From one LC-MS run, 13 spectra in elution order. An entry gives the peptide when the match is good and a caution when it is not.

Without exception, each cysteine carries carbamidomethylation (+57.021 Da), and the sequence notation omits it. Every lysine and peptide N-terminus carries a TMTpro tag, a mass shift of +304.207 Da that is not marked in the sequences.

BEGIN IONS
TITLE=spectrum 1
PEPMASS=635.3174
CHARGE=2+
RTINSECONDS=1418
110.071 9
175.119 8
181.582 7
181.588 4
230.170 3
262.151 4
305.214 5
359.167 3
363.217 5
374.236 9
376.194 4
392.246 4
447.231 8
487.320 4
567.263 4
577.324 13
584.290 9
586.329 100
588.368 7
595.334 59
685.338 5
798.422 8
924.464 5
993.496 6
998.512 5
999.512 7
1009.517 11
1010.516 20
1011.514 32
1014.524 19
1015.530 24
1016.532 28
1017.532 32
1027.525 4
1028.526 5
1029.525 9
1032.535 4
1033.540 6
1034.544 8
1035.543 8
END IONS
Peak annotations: H immonium = 110.07 | y(1) = 175.12 | y(2) = 262.15 | tag ion = 305.21 | y(3)-17 = 359.17 | b(4)-98^2 = 363.22 | y(3) = 376.19 | y(4) = 447.23 | b(2)-98 = 487.32 | y(5)-17 = 567.26 | y(5) = 584.29 | precursor-98^2 = 586.33 | b(3)-98 = 588.37 | y(6) = 685.34 | y(7) = 798.42
Peptide matches:
* S[+79.9663]LTHANSR	99%
Mass error: +0.3 ppm | Bonds covered: 7 of 7 | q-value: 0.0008

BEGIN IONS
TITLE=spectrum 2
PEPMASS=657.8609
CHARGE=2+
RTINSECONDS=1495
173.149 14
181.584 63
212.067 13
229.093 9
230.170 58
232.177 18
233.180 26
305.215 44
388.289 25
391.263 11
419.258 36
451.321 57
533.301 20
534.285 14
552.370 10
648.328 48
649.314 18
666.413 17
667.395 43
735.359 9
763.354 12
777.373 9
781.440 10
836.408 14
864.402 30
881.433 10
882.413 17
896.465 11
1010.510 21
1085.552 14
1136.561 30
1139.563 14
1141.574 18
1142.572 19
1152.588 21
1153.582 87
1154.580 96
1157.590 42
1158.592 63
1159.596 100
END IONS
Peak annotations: tag ion = 305.22 | a(1) = 391.26 | b(1) = 419.26 | y(1) = 451.32 | b(3) = 533.30 | b(4) = 648.33 | y(3) = 667.40 | b(5) = 735.36 | a(6) = 836.41 | b(6) = 864.40 | y(6) = 896.47
Peptide matches:
* NGGDSEK	50%
* NGGSDEK	25%
* other	25%
The order of two neighbouring residues is in doubt.

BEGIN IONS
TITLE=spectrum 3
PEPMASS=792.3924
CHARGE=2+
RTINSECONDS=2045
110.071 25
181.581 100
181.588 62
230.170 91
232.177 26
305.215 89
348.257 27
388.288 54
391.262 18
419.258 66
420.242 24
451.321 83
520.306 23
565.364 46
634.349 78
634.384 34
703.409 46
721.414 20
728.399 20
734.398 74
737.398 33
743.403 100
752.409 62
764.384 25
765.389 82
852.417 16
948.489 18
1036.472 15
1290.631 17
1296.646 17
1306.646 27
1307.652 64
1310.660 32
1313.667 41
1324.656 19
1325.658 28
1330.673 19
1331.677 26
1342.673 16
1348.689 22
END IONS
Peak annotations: tag ion = 305.22 | a(1) = 391.26 | b(1) = 419.26 | y(1) = 451.32 | b(2) = 520.31 | y(2) = 565.36 | b(3) = 634.35 | y(3)-98 = 634.38 | y(4)-98 = 721.41 | a(4) = 737.40 | precursor-98^2 = 743.40 | b(4) = 765.39 | b(5) = 852.42
Peptide matches:
* NTNMSS[+79.9663]NK	98%
Mass error: +2.0 ppm | Bonds covered: 7 of 7 | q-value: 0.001

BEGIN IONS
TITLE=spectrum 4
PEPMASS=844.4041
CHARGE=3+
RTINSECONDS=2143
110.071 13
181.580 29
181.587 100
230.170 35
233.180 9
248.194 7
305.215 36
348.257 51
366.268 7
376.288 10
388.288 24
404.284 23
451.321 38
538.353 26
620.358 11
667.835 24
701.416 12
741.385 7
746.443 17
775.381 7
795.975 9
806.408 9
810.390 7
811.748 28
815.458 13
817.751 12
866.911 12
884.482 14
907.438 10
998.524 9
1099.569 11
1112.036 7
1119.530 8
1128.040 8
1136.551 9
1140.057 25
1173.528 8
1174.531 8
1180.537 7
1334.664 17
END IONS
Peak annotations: tag ion = 305.22 | a(1) = 376.29 | b(1) = 404.28 | y(1) = 451.32 | y(2) = 538.35 | b(3) = 620.36 | b(9)^2 = 667.84 | y(3) = 701.42 | b(11)^2 = 775.38 | precursor-98^3 = 811.75 | y(4) = 815.46 | b(13)-98^2 = 866.91 | y(5)-98 = 884.48 | y(13)-98^2 = 907.44 | y(6)-98 = 998.52 | y(7)-98 = 1099.57 | b(9) = 1334.66
Peptide matches:
* VTDRNNTNDTNS[+79.9663]NYSK	99%
Mass error: -1.6 ppm | Bonds covered: 8 of 15 | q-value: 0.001

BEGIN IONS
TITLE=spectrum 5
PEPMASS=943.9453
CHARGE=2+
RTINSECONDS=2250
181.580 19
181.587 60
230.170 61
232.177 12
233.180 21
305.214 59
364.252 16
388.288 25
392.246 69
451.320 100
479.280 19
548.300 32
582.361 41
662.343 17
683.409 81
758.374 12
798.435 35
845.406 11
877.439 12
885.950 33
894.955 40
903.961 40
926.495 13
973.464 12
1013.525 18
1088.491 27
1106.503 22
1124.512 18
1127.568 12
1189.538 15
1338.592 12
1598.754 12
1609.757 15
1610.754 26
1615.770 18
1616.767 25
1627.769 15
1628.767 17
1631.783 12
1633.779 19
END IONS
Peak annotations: tag ion = 305.21 | a(1) = 364.25 | b(1) = 392.25 | y(1) = 451.32 | b(2) = 479.28 | b(3)-98 = 548.30 | y(2) = 582.36 | b(4)-98 = 662.34 | y(3) = 683.41 | y(4) = 798.44 | precursor-98^2 = 894.96 | y(5) = 926.50 | y(6) = 1013.53 | b(8)-98 = 1106.50 | y(7) = 1127.57 | b(10)-98 = 1338.59
Peptide matches:
* SSS[+79.9663]NNSQDTMK	98%
Mass error: +1.2 ppm | Bonds covered: 9 of 10 | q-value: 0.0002

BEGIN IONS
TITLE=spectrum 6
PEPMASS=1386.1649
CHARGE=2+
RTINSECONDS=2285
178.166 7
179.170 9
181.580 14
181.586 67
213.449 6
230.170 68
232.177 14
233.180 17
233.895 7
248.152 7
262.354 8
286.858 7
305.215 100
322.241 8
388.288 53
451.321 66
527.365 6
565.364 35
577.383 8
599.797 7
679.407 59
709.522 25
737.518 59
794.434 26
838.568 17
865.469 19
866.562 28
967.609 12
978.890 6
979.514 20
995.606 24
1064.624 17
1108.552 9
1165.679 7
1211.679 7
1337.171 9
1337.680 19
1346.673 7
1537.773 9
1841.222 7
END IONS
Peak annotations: tag ion = 305.22 | y(1) = 451.32 | y(2) = 565.36 | y(3) = 679.41 | a(1) = 709.52 | b(1) = 737.52 | y(4) = 794.43 | a(2) = 838.57 | y(5) = 865.47 | b(2) = 866.56 | a(3) = 967.61 | y(6) = 979.51 | b(3) = 995.61 | b(4)-98 = 1064.62 | y(7) = 1108.55 | precursor-98^2 = 1337.17 | precursor-98^2 iso1 = 1337.68
Peptide matches:
* KEES[+79.9663]EENEENADNNK	99%
Mass error: +1.3 ppm | Bonds covered: 10 of 14 | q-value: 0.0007

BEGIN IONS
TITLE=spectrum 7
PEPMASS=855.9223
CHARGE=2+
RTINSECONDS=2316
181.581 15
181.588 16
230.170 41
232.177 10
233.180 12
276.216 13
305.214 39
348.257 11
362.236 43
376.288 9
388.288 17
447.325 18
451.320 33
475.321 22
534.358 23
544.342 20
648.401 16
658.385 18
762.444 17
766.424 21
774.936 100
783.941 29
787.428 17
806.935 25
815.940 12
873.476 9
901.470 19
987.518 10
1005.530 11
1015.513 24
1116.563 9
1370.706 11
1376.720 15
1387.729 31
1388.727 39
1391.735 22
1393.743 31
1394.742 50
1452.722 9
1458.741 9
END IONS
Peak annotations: tag ion = 305.21 | b(1) = 362.24 | a(2) = 447.33 | y(1) = 451.32 | b(2) = 475.32 | y(2)-64 = 534.36 | b(3)-98 = 544.34 | y(3)-64 = 648.40 | b(4)-98 = 658.39 | y(4)-64 = 762.44 | b(5)-98 = 787.43 | precursor-98^2 = 806.94 | b(6)-98 = 901.47 | y(6)-64 = 1005.53 | b(7)-98 = 1015.51
Peptide matches:
* GIS[+79.9663]NENNM[+15.9949]K	99%
Mass error: -0.3 ppm | Bonds covered: 3 of 8 | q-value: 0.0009

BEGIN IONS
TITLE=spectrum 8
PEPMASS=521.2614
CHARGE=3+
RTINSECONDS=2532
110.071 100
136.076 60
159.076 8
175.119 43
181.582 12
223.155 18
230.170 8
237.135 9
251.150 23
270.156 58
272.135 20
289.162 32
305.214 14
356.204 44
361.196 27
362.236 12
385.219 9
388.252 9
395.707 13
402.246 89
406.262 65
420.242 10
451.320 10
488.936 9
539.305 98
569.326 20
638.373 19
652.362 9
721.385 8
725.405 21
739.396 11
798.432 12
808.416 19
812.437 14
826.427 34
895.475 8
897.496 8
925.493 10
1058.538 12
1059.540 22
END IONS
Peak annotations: H immonium = 110.07 | Y immonium = 136.08 | y(1) = 175.12 | internal HL-28 = 223.16 | internal VH = 237.14 | internal HL = 251.15 | y(4)^2 = 270.16 | y(2)-17 = 272.14 | y(2) = 289.16 | tag ion = 305.21 | y(3)-17 = 385.22 | y(3) = 402.25 | b(1) = 406.26 | y(4) = 539.31 | b(2) = 569.33 | y(5) = 638.37 | b(3)-98 = 652.36 | y(6) = 725.41 | b(4)-98 = 739.40 | y(7) = 812.44 | b(5)-98 = 826.43 | y(8)-98 = 895.48 | b(6)-98 = 925.49 | y(9)-98 = 1058.54
Peptide matches:
* TYT[+79.9663]SSVHLNR	95%
Mass error: +0.1 ppm | Bonds covered: 9 of 9 | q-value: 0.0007

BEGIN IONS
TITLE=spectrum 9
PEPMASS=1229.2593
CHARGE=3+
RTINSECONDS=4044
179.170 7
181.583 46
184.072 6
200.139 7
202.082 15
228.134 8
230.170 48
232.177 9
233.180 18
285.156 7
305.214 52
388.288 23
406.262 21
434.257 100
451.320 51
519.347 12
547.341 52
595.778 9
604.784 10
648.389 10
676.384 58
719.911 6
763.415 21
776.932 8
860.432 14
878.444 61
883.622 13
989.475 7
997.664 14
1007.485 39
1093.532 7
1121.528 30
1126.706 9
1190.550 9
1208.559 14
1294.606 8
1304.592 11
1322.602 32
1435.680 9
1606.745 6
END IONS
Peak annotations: internal NS-18 = 184.07 | internal NI-28 = 200.14 | internal NS = 202.08 | internal NI = 228.13 | internal NIG = 285.16 | tag ion = 305.21 | a(1) = 406.26 | b(1) = 434.26 | y(1) = 451.32 | a(2) = 519.35 | b(2) = 547.34 | a(3) = 648.39 | b(3) = 676.38 | y(7)-98^2 = 719.91 | b(4) = 763.42 | y(8)-98^2 = 776.93 | b(5)-18 = 860.43 | b(5) = 878.44 | y(2) = 883.62 | b(6)-18 = 989.48 | y(3) = 997.66 | b(6) = 1007.49 | a(7) = 1093.53 | b(7) = 1121.53 | y(4) = 1126.71 | b(8)-18 = 1190.55 | b(8) = 1208.56 | a(9) = 1294.61 | b(9)-18 = 1304.59 | b(9) = 1322.60 | b(10) = 1435.68 | b(12) = 1606.75
Peptide matches:
* EIESDENSNIGNINSDNS[+79.9663]NEENKK	95%
Mass error: -0.4 ppm | Bonds covered: 15 of 23

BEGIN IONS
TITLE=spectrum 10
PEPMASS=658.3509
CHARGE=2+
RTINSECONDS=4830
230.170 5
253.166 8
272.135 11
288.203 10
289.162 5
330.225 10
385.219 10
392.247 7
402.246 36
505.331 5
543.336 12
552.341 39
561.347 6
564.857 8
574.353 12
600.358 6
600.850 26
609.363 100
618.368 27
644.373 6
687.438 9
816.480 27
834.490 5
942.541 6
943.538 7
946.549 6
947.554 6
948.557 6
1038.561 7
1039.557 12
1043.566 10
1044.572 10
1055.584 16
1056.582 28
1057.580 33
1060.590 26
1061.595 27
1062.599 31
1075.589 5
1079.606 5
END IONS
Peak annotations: y(2)-17 = 272.14 | y(2) = 289.16 | y(3)-17 = 385.22 | b(1) = 392.25 | y(3) = 402.25 | b(2) = 505.33 | b(7)-98^2 = 543.34 | b(3)-98 = 574.35 | precursor-98^2 = 609.36 | y(5) = 644.37 | b(4)-98 = 687.44 | b(5)-98 = 816.48
Peptide matches:
* SLS[+79.9663]IELRN	99%
Mass error: +0.2 ppm | Bonds covered: 5 of 7

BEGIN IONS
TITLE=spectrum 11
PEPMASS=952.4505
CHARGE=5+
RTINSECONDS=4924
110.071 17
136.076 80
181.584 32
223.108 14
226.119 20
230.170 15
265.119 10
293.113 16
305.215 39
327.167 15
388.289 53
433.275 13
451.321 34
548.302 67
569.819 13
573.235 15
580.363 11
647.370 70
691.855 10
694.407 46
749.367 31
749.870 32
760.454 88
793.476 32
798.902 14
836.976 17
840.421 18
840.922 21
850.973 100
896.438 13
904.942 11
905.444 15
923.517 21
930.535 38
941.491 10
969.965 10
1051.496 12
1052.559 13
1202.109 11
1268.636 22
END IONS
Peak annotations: H immonium = 110.07 | Y immonium = 136.08 | internal PQ = 226.12 | internal YE-28 = 265.12 | internal YE = 293.11 | tag ion = 305.22 | internal PQT = 327.17 | b(1) = 433.28 | y(1) = 451.32 | b(2) = 548.30 | y(7)^2 = 569.82 | internal PQTMD = 573.24 | y(2) = 580.36 | b(3) = 647.37 | y(9)^2 = 691.86 | y(3) = 694.41 | y(10)^2 = 749.37 | y(10)^2 iso1 = 749.87 | b(4) = 760.45 | y(4) = 793.48 | y(11)^2 = 798.90 | y(12)-98^2 = 840.42 | y(12)-98^2 iso1 = 840.92 | b(9)^2 = 850.97 | y(13)-98^2 = 904.94 | y(13)-98^2 iso1 = 905.44 | b(5) = 923.52 | y(5) = 930.54 | b(6) = 1052.56 | b(8) = 1268.64
Peptide matches:
* QDVLYETDKPQTMDEASYEET[+79.9663]VDEDAHHVNEK	85%
* QDVLYETDKPQTMDEAS[+79.9663]YEETVDEDAHHVNEK	5%
Same sequence; the site is what is uncertain.
Mass error: +0.2 ppm | Bonds covered: 17 of 31

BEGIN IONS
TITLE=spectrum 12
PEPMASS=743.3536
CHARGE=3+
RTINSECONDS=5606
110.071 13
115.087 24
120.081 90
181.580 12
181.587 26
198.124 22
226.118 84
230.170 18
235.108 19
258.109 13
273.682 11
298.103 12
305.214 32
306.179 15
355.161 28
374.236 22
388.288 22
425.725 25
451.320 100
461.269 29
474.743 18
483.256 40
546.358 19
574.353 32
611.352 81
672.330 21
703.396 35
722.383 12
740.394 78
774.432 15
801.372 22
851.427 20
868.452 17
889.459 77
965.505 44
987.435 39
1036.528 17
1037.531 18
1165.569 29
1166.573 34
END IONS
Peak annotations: F immonium = 120.08 | internal PQ-28 = 198.12 | internal PQ = 226.12 | internal QE = 258.11 | tag ion = 305.21 | y(2)^2 = 306.18 | internal EPQ = 355.16 | y(4)-18^2 = 425.73 | y(1) = 451.32 | b(2)-98 = 461.27 | y(5)-17^2 = 474.74 | y(5)^2 = 483.26 | b(3)-98 = 574.35 | y(2) = 611.35 | b(3) = 672.33 | b(4)-98 = 703.40 | y(3)-18 = 722.38 | y(3) = 740.39 | b(5)-98 = 774.43 | b(4) = 801.37 | y(4)-17 = 851.43 | y(4) = 868.45 | b(6)-98 = 889.46 | y(5) = 965.51 | b(6) = 987.44 | b(7)-98 = 1036.53 | b(7)-98 iso1 = 1037.53 | b(8)-98 = 1165.57 | b(8)-98 iso1 = 1166.57
Peptide matches:
* S[+79.9663]SIEADFEPQECK	80%
* SS[+79.9663]IEADFEPQECK	15%
Same sequence; the site is what is uncertain.

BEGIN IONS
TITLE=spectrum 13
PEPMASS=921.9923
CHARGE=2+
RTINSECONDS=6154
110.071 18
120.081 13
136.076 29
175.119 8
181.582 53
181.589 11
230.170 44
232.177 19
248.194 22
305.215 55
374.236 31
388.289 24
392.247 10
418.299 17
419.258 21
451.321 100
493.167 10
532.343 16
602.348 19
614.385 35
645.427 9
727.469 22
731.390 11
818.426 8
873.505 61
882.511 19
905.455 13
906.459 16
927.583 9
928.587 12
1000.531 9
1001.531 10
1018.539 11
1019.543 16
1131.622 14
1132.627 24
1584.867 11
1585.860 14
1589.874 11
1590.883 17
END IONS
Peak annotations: Y immonium = 136.08 | tag ion = 305.22 | y(1) = 451.32 | b(3)-98 = 602.35 | y(2) = 614.39 | y(3) = 727.47 | b(4)-98 = 731.39 | b(5)-98 = 818.43 | b(6)-98 = 905.46 | y(5) = 927.58 | b(7)-98 = 1018.54 | b(8)-98 = 1131.62
Peptide matches:
* S[+79.9663]LDESSILYK	95%
Mass error: +1.5 ppm | Bonds covered: 4 of 9

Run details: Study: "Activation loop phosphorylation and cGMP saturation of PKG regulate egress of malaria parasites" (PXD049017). Sample: Plasmodium falciparum 3D7. The study examines how stimulation loop phosphorylation (T695) and cGMP binding regulate the Plasmodium falciparum cGMP-dependent protein kinase PKG during egress. Schizonts from a PKG-GFP control line and rapamycin-treated T695A and T695E mutant lines were synchronised with compound 2, released for 15 minutes, and profiled by TMTpro 18-plex phosphoproteomics. All conditions are mixed in each run. The sample: strain: 3D7; material: schizonts; treatment: compound 2 for 2 h then washout for 15 min; extract: phosphopeptides (SMOAC TiO2 and Fe-NTA), high pH reversed-phase fraction; tmt mix: PKG-GFP control, pkg T695A and pkg T695E lines (rapamycin treated), 3 biological x 2 technical replicates; fraction: 4. Protease: trypsin. For these measurements the instrument was Orbitrap Eclipse and fragmentation was done by HCD.